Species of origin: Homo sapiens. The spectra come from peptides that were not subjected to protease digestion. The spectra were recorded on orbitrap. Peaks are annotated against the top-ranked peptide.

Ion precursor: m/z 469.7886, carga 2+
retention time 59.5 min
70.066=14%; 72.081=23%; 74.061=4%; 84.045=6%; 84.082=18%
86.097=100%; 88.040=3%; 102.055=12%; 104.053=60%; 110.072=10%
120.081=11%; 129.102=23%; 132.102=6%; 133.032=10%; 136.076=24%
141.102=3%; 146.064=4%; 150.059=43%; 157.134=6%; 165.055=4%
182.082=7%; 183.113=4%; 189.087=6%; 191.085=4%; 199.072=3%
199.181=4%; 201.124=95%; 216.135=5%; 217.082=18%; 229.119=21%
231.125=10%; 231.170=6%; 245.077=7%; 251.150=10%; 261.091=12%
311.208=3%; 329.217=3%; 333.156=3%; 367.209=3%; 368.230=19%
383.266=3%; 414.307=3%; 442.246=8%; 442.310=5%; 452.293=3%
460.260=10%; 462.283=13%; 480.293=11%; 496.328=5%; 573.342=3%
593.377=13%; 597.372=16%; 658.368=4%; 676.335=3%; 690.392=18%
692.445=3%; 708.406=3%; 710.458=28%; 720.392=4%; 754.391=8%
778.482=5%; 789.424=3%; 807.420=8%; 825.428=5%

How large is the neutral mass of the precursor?
937.563 Da, which is the difference m/z − 1.00728 multiplied by 2.

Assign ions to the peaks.
immonium V	72.08
immonium T	74.06
immonium K-NH3	84.08
immonium L/I	86.10
a1+	88.04
immonium H	110.07
a2+	201.12
b2+	229.12
y2+	231.17
int HL	251.15
int TKH	367.21
y3+	368.23
int LTKH	480.29
y4+	496.33
y5+	597.37
b6-H2O+	690.39
y6-H2O+	692.45
b6+	708.41
y6+	710.46

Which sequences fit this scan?
DILTKHLV
Confidence in the match: near certain
Could also be: none in contention

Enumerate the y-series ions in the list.
y2, y3, y4, y5 and y6.

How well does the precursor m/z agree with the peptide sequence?
The expected m/z is 469.7871, making the error +3.2 ppm.

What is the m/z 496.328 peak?
The annotation at m/z 496.328 is y4+, which stands for the last 4 residues (KHLV), charge 1+.